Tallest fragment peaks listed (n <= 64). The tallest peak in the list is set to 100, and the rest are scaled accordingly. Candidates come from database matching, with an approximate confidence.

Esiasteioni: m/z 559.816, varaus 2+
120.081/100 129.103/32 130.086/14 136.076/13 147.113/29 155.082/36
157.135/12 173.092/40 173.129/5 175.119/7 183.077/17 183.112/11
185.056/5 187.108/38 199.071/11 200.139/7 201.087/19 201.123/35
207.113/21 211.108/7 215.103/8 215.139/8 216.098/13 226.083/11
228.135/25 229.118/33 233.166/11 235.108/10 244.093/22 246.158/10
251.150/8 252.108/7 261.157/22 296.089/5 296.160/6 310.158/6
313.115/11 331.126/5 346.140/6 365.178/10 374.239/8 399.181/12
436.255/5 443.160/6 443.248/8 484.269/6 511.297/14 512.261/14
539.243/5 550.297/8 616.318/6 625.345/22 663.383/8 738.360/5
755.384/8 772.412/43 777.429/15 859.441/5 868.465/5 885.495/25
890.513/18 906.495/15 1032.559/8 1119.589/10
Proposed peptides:
#1 VEINLNAFAK [confident]
Modified residues: none
Molecular formula: C51H83N13O15
Share of listed intensity explained: 32%
Bonds covered: 6 of 9
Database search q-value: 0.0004
Precursor neutral mass: 1117.617 Da
Peak labels:
Imm-F: 120.08
a2: 201.12
b2: 229.12
y1-H2O: 129.10
y1: 147.11
y8: 890.51
y7: 777.43
y1-NH3: 130.09
y5: 550.30
y6: 663.38
b2-H2O: 211.11
y2-H2O: 200.14
y4: 436.26
Another precursor seems to contribute: EALNESFLFNHLNK (3+, m/z 559.29): b2 201.09, y2 261.16, y3 374.24, y4 511.30, y5 625.35, y6 772.41, y7 885.50, y8 1032.56, y9 1119.59

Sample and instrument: Recorded for this sample: organism: Plasmodium falciparum; strain: NF54; extract: streptavidin pull-down of biotinylated proteins; method: nanoLC-MS/MS Orbitrap Exploris 480 DDA positive mode. Enzyme used for proteolysis: trypsin. Fragmentation = HCD.